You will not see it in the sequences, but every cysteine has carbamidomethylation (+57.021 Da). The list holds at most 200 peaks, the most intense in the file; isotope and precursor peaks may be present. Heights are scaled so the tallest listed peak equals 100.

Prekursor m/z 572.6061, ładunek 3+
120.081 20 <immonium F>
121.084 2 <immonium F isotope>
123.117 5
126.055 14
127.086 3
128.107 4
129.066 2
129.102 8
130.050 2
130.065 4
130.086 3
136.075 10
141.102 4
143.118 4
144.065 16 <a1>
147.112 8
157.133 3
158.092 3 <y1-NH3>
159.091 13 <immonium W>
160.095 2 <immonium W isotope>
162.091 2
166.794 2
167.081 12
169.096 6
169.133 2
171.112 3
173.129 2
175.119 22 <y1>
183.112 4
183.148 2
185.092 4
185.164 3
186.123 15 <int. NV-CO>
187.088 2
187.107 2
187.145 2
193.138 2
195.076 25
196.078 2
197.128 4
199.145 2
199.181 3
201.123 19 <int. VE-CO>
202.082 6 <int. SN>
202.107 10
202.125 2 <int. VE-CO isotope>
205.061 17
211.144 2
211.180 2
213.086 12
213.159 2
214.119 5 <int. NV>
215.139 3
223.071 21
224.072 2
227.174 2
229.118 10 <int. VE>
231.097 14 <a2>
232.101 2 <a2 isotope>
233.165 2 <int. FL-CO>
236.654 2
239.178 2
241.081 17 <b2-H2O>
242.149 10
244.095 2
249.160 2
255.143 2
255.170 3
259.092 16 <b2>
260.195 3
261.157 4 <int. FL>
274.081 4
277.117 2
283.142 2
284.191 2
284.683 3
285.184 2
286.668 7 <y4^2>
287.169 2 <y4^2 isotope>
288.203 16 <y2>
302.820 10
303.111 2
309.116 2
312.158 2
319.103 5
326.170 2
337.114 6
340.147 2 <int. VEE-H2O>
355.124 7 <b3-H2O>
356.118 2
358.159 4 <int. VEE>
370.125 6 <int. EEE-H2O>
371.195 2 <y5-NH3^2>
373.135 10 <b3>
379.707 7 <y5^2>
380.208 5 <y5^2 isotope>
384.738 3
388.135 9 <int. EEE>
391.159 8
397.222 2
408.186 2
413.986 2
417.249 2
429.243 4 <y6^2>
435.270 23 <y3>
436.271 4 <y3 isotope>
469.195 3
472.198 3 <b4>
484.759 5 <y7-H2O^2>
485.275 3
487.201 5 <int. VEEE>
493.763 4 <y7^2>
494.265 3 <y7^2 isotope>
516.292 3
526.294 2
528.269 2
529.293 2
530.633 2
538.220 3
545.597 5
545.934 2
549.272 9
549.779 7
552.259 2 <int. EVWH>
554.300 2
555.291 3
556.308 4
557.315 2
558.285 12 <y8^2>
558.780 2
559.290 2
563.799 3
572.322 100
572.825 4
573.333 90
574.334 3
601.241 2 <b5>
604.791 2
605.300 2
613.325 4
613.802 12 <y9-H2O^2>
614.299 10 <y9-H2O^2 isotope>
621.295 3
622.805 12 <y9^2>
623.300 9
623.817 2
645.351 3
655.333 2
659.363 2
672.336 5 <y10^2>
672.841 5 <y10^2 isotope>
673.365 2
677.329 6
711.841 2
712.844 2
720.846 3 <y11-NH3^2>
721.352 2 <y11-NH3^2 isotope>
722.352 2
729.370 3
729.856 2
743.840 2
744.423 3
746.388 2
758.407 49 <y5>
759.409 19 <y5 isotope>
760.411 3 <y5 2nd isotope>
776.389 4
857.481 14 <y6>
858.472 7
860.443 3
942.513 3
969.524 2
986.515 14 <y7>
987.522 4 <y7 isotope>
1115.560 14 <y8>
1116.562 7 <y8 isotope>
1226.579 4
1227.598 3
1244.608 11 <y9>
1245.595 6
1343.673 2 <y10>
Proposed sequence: (ac)-ESNVEEEVWHFLR
Confidence: 0.90
Runners-up: none
Chemical formula: C77H110N20O25 | Precursor error: +0.8 ppm | Protein: Inorganic pyrophosphatase 2, mitochondrial (Ppa2, Q91VM9) | Residues: 317-329 | Taxon: Mus musculus | Stretches of unproven order: E1-S2

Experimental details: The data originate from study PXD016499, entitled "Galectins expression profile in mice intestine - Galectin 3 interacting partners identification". The sample originates from Mus musculus. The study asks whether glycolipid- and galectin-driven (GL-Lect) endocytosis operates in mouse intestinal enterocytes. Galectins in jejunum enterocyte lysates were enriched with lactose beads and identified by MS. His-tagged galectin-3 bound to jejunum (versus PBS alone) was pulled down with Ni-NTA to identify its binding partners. Sample conditions: strain: C57BL/6; material: jejunum enterocytes. Proteins were cut into peptides with trypsin. Fragmented using HCD.